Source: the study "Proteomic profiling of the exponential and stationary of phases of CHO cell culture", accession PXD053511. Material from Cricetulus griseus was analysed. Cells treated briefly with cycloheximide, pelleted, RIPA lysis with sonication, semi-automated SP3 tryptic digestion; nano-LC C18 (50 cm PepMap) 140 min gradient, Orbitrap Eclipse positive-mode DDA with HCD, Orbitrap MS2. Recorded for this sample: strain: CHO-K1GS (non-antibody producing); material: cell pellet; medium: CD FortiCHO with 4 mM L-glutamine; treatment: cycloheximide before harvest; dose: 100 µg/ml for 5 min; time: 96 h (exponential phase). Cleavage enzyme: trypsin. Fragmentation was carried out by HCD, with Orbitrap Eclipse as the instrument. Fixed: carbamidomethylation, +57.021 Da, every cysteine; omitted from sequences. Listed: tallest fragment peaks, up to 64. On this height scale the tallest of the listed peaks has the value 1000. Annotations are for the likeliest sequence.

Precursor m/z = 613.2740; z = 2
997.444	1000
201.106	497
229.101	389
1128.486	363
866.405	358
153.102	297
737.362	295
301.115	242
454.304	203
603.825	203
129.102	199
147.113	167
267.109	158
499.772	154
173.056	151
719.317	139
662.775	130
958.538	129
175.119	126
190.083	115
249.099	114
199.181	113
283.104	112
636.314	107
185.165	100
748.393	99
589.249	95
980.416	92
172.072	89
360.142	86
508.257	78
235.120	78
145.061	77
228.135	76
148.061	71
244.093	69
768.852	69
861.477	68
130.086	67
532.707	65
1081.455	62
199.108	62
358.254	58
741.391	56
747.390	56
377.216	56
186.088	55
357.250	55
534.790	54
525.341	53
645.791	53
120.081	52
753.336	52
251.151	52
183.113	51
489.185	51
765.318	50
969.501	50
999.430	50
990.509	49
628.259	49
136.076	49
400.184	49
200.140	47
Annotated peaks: [(175.12, "y1 +R"), (377.22, "y3 +TT"), (508.26, "y4 +M"), (636.31, "y5 +Q"), (737.36, "y6 +T"), (866.41, "y7 +E"), (997.44, "y8 +M"), (1128.49, "y9 +M"), (229.10, "b2 +PM"), (360.14, "b3 +M"), (489.19, "b4 +E"), (980.42, "y8-NH3"), (201.11, "a2")]
Best hit: PMMETQMTTR
Probability correct: 0.99
PTMs: none; Formula: C48H84N14O17S3; Calculated monoisotopic mass: 1224.5301 Da; Error: +2.7 ppm; Matched intensity: 42%; Bonds covered: 8 of 9; Protein's organism: Cricetulus griseus; Measured neutral mass: 1224.533 Da; Residues the ladder does not order: none